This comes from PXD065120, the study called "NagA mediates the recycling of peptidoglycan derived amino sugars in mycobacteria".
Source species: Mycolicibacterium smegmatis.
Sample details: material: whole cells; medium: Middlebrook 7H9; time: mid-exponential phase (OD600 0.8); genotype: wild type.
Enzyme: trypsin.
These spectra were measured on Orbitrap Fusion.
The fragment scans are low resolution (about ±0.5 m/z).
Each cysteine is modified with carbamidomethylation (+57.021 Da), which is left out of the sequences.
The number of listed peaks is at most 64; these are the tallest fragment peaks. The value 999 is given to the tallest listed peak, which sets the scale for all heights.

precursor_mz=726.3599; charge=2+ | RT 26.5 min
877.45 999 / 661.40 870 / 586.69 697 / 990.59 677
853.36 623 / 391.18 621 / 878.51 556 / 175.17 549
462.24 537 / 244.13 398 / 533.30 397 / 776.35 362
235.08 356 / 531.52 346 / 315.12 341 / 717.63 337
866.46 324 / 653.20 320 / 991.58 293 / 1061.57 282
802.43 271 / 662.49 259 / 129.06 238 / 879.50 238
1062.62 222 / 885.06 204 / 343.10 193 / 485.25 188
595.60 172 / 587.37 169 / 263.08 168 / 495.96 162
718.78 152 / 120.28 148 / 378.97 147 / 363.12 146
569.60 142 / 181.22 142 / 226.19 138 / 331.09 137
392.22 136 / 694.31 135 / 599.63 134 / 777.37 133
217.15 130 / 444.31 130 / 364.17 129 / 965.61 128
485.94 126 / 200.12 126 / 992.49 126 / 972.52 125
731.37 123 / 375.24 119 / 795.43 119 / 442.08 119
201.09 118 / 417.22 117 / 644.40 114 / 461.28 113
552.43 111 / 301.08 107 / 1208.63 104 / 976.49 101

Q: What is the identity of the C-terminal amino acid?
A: It is arginine (R).

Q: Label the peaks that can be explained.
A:
175.17 y1
235.08 a2
263.08 b2
363.12 a3
375.24 y3
391.18 b3
392.22 b3 13C
444.31 b4-H2O or y4-H2O
462.24 y4 or b4
495.96 y9(2+) or b9(2+)
531.52 y10(2+)
533.30 y5
595.60 y11(2+)
653.20 y12(2+)
661.40 y6
662.49 y6 13C
717.63 precursor-H2O(2+)
776.35 y7
777.37 y7 13C
877.45 y8
878.51 y8 13C
972.52 b9-H2O or y9-H2O
990.59 y9
991.58 y9 13C
1061.57 y10
1062.62 y10 13C

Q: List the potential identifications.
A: {"FDQAITDKASAER": "99%"}

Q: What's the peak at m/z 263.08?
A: It is b2 at m/z 263.08: the first 2 residues (FD), charge 1+.

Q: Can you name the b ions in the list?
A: b2 and b3.

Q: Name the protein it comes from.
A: ErfK/YbiS/YcfS/YnhG family protein (MSMEG_1322, A0QS24), residues 177 to 189.

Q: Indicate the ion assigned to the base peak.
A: The ion at m/z 877.45 is y8, corresponding to the last 8 residues (TDKASAER), charge 1+.